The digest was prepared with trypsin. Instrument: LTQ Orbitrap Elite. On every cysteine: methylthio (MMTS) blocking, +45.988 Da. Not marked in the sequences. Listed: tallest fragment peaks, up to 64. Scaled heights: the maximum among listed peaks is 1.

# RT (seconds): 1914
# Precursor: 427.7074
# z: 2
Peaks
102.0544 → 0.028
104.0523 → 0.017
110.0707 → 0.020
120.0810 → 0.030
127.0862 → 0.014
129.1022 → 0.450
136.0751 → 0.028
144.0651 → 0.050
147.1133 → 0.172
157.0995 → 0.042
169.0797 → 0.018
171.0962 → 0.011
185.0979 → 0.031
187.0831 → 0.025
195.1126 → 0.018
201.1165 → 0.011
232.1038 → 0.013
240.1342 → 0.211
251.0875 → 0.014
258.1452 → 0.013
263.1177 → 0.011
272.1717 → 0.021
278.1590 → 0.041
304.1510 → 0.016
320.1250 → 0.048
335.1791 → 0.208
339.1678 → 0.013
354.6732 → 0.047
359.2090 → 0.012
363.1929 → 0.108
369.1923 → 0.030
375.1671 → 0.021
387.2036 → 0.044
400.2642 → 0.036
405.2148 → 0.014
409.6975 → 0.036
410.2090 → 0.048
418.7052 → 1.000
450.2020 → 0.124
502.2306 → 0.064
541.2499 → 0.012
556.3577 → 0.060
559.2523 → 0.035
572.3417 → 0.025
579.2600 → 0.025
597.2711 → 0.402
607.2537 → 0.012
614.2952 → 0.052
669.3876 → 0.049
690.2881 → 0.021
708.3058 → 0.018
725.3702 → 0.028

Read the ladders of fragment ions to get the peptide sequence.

For the precursor at m/z 427.7074 in charge state 2+, the neutral mass is 853.400 Da.

y series, C-terminal end first, starting from the mass of water plus a proton (19.018):
y1 147.1133: +128.0955 = K
y3 335.1791: +188.0658 = perhaps G + M, or S + T (order unknown)
y4 450.2020: +115.0229 = D
y5 597.2711: +147.0691 = F
y6 725.3702: +128.0991 = K
What is left from the last y ion to MH+: 129.04 = E

The b-ion series, read from the N-terminus, with a start of 1.007 (one proton):
b2 258.1452: +257.1379 = perhaps E + K, or R + T (order unknown)
b3 405.2148: +147.0696 = F
b 708.3058: +303.0910 = unidentified residues
From: last b ion; to: whole peptide (MH+ - H2O); difference: 128.09 = K

Combined: EKFD[188.0658]K. These steps give only the mass of each gap.

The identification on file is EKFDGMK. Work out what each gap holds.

188.0658 Da is GM, whose residues add up to 188.062.
Its calculated mass is 853.400 Da, and the precursor gives 853.400.

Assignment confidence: 0.98
Peak identities: 102.0544 [a1] | 104.0523 [imm. M] | 120.0810 [imm. F] | 129.1022 [y1-18] | 147.1133 [y1] | 240.1342 [b2-18] | 258.1452 [b2] | 320.1250 [int(FDG)] | 335.1791 [y3] | 354.6732 [y6-17^2] | 363.1929 [y6^2] | 387.2036 [b3-18] | 405.2148 [b3] | 418.7052 [parent-18^2] | 450.2020 [y4] | 502.2306 [b4-18] | 559.2523 [b5-18] | 579.2600 [y5-18] | 597.2711 [y5] | 690.2881 [b6-18] | 708.3058 [b6] | 725.3702 [y6]